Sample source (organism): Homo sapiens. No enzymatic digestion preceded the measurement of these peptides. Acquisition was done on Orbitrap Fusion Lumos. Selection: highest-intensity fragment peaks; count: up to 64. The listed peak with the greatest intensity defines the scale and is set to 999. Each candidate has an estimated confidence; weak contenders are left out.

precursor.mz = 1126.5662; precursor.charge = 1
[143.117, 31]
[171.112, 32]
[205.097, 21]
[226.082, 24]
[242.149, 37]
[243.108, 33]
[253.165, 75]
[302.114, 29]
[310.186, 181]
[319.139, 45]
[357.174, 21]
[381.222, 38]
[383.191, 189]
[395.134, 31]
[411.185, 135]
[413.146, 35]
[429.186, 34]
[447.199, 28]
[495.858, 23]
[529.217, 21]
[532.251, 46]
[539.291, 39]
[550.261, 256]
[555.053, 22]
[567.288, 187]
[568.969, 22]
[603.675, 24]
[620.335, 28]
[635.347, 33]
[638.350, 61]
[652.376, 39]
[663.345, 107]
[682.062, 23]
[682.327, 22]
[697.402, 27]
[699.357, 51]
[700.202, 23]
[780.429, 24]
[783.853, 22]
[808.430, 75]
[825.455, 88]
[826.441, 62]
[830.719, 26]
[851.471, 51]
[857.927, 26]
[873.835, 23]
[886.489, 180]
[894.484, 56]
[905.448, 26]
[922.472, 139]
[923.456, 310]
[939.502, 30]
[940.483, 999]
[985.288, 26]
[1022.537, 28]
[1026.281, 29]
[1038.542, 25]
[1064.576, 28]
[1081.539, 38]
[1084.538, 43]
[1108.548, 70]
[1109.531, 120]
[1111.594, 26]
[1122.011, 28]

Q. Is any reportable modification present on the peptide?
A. Yes. Present: cyclisation to pyroglutamate on the N-terminus.

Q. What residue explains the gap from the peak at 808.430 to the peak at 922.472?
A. Gap of 114.042 observed, consistent with residue mass 114.043 for asparagine (N).

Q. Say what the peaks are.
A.
* 205.097 = y1
* 319.139 = y2
* 383.191 = a4
* 411.185 = b4
* 429.186 = y3-H2O
* 447.199 = y3
* 539.291 = a5
* 550.261 = b5-NH3
* 567.288 = b5
* 663.345 = b6-NH3
* 699.357 = y5-NH3
* 808.430 = b7
* 886.489 = y7
* 905.448 = b8-NH3
* 922.472 = b8
* 1108.548 = precursor-H2O
* 1109.531 = precursor-NH3

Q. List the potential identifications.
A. (pyro)-QEGLRIQNW - confident, 99%

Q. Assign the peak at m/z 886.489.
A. m/z 886.489 = y7; the last 7 residues (GLRIQNW), charge 1+.

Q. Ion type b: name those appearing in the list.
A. b4, b5, b7 and b8.

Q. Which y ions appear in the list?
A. y1, y2, y3 and y7.

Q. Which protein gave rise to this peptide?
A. Cyclic GMP-AMP synthase (CGAS, Q8N884), residues 335 to 343.